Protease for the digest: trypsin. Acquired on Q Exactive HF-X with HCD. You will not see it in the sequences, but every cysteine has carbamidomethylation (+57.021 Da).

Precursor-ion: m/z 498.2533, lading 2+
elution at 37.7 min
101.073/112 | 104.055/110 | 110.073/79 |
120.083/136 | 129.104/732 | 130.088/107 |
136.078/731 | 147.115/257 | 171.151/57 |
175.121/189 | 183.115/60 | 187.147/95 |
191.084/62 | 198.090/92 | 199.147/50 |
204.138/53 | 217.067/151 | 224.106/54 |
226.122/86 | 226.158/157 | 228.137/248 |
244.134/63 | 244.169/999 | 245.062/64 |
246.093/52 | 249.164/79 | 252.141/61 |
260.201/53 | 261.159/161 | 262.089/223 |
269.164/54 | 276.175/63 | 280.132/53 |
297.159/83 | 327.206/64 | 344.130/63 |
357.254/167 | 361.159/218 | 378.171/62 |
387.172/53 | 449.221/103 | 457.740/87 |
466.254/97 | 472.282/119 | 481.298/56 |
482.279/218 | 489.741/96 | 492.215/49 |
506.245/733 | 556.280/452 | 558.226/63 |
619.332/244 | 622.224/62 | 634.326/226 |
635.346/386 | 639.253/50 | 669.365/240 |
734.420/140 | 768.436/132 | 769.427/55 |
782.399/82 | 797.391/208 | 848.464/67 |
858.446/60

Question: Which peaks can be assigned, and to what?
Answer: 147.115: y1 +K, 244.169: y2 +P, 357.254: y3 +I, 472.282: y4 +D, 635.346: y5 +Y, 734.420: y6 +V, 848.464: y7 +N, 262.089: b2 +M[Oxidation]N, 361.159: b3 +V, 639.253: b5 +YD, 129.104: y1-H2O, 130.088: y1-NH3, 226.158: y2-H2O, 198.090: b2-CH4SO, 245.062: b2-NH3, 297.159: b3-CH4SO, 344.130: b3-NH3, 622.224: b5-NH3, 466.254: precursor-CH4SO(2+), 489.741: precursor-NH3(2+), 378.171: internal VYD, 492.215: internal NVYD, 104.055: immonium M, 136.078: immonium Y

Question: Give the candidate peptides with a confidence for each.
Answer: M[Oxidation]NVYDIPK
ID confidence: 99%

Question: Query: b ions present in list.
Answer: b2, b3 and b5.

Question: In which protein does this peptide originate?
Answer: Ribonucleoside-diphosphate reductase (nrdE, A0AAW8RBX0, Carnobacterium divergens), residues 1 to 8.

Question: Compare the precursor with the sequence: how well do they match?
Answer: The calculated value is m/z 498.2470, and the resulting error is +12.7 ppm.